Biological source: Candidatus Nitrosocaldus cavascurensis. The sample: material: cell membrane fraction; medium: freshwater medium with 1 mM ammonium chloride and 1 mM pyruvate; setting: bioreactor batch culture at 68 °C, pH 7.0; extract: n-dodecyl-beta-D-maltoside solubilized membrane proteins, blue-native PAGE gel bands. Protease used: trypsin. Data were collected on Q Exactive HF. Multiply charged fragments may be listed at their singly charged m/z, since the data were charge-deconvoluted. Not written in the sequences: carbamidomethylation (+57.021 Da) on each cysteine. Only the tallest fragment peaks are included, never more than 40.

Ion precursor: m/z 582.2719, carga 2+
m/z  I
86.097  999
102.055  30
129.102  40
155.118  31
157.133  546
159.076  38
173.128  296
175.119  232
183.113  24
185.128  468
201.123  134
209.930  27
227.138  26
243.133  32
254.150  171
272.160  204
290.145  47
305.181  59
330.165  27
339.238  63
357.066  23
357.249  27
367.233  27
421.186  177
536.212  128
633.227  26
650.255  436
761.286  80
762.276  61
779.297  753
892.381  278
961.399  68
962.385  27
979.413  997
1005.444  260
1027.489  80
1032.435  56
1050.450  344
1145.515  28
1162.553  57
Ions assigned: y1 +R = 175.119 | y2 +D = 290.145 | y3 +M = 421.186 | y4 +D = 536.212 | y5 +N = 650.255 | y6 +E = 779.297 | y7 +L = 892.381 | y8 +S = 979.413 | y9 +A = 1050.450 | b2 +LA = 185.128 | b3 +S = 272.160 | y5-NH3 = 633.227 | y6-H2O = 761.286 | y6-NH3 = 762.276 | y8-H2O = 961.399 | y8-NH3 = 962.385 | y9-H2O = 1032.435 | b3-H2O = 254.150 | b4-H2O = 367.233 | a2 = 157.133 | internal AS = 159.076 | internal SL-CO = 173.128 | internal SL-H2O = 183.113 | internal SL = 201.123 | internal LE = 243.133 | internal SLE = 330.165 | L/I immonium = 86.097 | E immonium = 102.055
Putative peptide: LASLENDMDR, probability 99%
Modified residues: none
Molecular formula: C46H78N14O19S
Monoisotopic mass: 1162.5288 Da
Precursor error: +0.4 ppm
Share of listed intensity explained: 90%
Cleavages seen: 9 of 9
Source protein: Uncharacterized protein (NCAV_0134, A0A2K5ANW8)
Taxon: Candidatus Nitrosocaldus
Residues whose order the peaks leave open: none